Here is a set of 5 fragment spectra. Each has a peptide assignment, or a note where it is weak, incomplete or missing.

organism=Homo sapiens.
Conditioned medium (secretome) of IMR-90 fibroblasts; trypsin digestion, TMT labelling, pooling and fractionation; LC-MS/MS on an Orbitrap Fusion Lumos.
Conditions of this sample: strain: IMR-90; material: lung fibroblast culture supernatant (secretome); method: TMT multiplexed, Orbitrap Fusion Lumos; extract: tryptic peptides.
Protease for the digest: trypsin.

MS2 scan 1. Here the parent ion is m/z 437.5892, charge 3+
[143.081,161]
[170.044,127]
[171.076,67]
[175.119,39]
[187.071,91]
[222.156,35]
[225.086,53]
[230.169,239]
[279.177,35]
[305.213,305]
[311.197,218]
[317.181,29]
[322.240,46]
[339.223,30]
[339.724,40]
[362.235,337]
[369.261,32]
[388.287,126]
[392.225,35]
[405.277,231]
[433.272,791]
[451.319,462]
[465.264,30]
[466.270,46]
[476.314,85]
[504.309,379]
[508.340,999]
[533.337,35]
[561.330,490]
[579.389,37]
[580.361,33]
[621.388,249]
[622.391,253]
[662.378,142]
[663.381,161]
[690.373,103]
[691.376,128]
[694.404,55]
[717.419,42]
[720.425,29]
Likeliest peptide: (+304.21)-GAAGEP(+15.99)GK(+304.21)
Conf.: 0.90
Alternative assignments: none close
Precursor error: -2.2 ppm
Bonds covered: 7 of 7
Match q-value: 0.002
Protein match: Collagen alpha-1(I) chain (COL1A1, P02452)
Residues the ladder does not order: none
Peak labels:
y_1 451.319
y_2 508.340
y_3 621.388
y_3(2+) 311.197
y_7(3+) 317.181
b_1 362.235
b_2 433.272
b_3 504.309
b_4 561.330
b_5 690.373
a_2 405.277
a_3 476.314
a_4 533.337
a_5 662.378
AA internal 143.081
P(+15.99)G internal 171.076
GE internal 187.071
tag ion 305.213

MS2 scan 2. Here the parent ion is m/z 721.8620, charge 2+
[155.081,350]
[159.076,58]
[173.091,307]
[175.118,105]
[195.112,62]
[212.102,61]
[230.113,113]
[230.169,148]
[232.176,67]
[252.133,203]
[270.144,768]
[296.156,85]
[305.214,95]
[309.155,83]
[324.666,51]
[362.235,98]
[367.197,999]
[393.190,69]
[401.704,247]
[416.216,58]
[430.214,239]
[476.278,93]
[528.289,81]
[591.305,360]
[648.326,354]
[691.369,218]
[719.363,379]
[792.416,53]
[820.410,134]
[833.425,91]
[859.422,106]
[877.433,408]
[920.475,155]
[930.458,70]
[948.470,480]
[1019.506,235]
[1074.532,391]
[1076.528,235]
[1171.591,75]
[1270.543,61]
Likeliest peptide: (+304.21)-GNDGATGAAGPPGP
Conf.: 0.99
Alternative assignments: none close
Precursor error: -1.9 ppm
Bonds covered: 12 of 13
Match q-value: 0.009
Protein match: Collagen alpha-1(I) chain (COL1A1, P02452)
Residues the ladder does not order: G13-P14
Peak labels:
y_2 173.091
y_3 270.144
y_4 367.197
b_1 362.235
b_2 476.278
b_3 591.305
b_4 648.326
b_5 719.363
b_6 820.410
b_7 877.433
b_8 948.470
b_9 1019.506
b_10 1076.528
y_2-H2O 155.081
y_3-H2O 252.133
b_7-H2O 859.422
b_8-H2O 930.458
a_5 691.369
a_6 792.416
a_8 920.475
TG internal 159.076
PP internal 195.112
GAT-H2O internal 212.102
GAT internal 230.113
GPPG internal 309.155
tag ion 305.214

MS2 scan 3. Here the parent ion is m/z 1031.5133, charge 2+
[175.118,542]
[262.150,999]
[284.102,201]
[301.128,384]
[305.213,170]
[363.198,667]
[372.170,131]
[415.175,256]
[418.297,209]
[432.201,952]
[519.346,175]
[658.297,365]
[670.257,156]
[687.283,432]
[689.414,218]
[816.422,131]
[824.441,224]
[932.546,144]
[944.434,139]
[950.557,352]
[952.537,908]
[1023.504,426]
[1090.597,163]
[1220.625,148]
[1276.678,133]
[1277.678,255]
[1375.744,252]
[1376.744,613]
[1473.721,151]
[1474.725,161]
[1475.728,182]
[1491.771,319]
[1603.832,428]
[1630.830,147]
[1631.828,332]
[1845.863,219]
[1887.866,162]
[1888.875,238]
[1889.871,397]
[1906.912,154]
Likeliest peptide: YHDRDVWK(+304.21)PEPC(+57.02)R
Conf.: 0.99
Alternative assignments: none close
Precursor error: -2.7 ppm
Bonds covered: 7 of 12
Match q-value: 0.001
Protein match: Collagen alpha-1(I) chain (COL1A1, P02452)
Residues the ladder does not order: Y1-H2, D3-D5, P9-E10, P11-C12
Peak labels:
y_1 175.118
y_3 432.201
y_5 658.297
y_6 1090.597
y_7 1276.678
y_8 1375.744
b_2 301.128
b_5 687.283
b_10 1630.830
y_3-NH3 415.175
b_5-NH3 670.257
tag ion 305.213

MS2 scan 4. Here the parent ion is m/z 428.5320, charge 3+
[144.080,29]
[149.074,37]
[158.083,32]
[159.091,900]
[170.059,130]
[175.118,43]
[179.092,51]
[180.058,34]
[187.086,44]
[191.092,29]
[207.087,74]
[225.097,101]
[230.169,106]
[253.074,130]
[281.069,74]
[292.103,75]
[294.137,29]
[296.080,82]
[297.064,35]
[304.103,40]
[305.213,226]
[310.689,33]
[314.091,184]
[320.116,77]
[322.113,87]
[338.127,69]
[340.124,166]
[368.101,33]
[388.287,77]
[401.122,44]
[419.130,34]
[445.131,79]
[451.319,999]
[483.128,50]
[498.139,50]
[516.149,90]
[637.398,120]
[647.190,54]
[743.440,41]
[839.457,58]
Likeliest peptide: M(+15.99)C(+57.02)HSDWK(+304.21)
Conf.: 0.60
Alternative assignments: MC(+57.02)H(+15.99)SDWK(+304.21) (0.30)
The doubt is over which residue is modified.
Protein match: Collagen alpha-1(I) chain (COL1A1, P02452)
Peak labels, assuming the first:
y_1 451.319
y_2 637.398
y_4 839.457
b_3 445.131
b_5 647.190
y_2-NH3(2+) 310.689
HS-H2O internal 207.087
HS internal 225.097
HSD-H2O internal 322.113
HSD internal 340.124
immonium W 159.091
tag ion 305.213

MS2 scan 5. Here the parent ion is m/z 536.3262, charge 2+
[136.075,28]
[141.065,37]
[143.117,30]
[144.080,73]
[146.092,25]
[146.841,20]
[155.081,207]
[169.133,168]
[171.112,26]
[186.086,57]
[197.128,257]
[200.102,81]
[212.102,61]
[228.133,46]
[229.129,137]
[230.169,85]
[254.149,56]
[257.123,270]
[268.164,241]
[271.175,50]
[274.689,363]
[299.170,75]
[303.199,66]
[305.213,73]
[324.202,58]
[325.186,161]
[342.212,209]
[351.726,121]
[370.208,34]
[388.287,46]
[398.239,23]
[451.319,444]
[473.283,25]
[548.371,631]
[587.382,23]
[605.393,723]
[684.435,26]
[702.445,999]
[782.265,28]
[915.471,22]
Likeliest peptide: GAAGLPGPK(+304.21)
Conf.: 0.99
Alternative assignments: none close
Precursor error: -2.8 ppm
Bonds covered: 6 of 8
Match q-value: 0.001
Protein match: Collagen alpha-1(I) chain (COL1A1, P02452)
Residues the ladder does not order: G1-A3
Peak labels:
y_1 451.319
y_2 548.371
y_3 605.393
y_4 702.445
y_4(2+) 351.726
b_3 200.102
b_4 257.123
b_5 370.208
y_3-H2O 587.382
y_4-H2O 684.435
a_4 229.129
a_5 342.212
GL-CO internal 143.117
PG internal 155.081
GL internal 171.112
GLP internal 268.164
GLPG internal 325.186
tag ion 305.213